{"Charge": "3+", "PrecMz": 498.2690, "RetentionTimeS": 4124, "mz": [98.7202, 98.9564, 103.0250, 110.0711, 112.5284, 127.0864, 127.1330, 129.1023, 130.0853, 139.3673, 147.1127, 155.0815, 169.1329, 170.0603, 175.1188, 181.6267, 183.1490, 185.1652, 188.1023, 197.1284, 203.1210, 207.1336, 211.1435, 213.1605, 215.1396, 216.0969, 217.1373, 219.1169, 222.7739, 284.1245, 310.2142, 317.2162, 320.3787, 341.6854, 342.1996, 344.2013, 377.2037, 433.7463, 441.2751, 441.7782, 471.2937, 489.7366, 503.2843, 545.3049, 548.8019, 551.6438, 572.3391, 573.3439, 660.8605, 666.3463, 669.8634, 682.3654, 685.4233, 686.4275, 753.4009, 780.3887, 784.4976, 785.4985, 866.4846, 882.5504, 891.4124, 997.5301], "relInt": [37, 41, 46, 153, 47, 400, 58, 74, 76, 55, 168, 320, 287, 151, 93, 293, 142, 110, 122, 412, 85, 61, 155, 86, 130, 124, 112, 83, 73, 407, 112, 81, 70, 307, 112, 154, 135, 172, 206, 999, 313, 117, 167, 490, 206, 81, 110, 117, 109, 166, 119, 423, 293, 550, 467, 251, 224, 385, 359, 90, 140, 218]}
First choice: GPEIVMIAHGAIER [99%]
Modifications: none
Molecular formula: C65H109N19O19S
Calculated monoisotopic mass: 1491.7868 Da
Intensity explained: 37%
Bonds covered: 9 of 13
Precursor neutral mass: 1491.785 Da
Ion assignments: 175.1188 y1 | 545.3049 y5 | 682.3654 y6 | 341.6854 y6 2+ | 753.4009 y7 | 377.2037 y7 2+ | 866.4846 y8 | 433.7463 y8 2+ | 997.5301 y9 | 548.8019 y10 2+ | 669.8634 y12 2+ | 155.0815 b2 | 284.1245 b3 | 660.8605 y12-H2O 2+ | 127.0864 a2 | 344.2013 internal IVM | 110.0711 H immonium
Likely co-fragmented peptide: LPVLTPNLK, charge 2, m/z 497.82; its peaks: 147.1127 y1 | 211.1435 b2 | 310.2142 b3 | 471.2937 y4 | 572.3391 y5 | 685.4233 y6 | 784.4976 y7

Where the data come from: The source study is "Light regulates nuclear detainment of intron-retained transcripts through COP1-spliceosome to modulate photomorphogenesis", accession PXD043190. The origin of the sample is Arabidopsis thaliana. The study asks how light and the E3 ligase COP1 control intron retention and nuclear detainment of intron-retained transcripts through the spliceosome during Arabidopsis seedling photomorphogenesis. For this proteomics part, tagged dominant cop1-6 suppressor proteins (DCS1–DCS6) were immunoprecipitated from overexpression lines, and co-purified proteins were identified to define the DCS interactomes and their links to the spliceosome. Protein digestion was performed with trypsin. The fragmentation method was HCD, and the measurements were made on Orbitrap Fusion.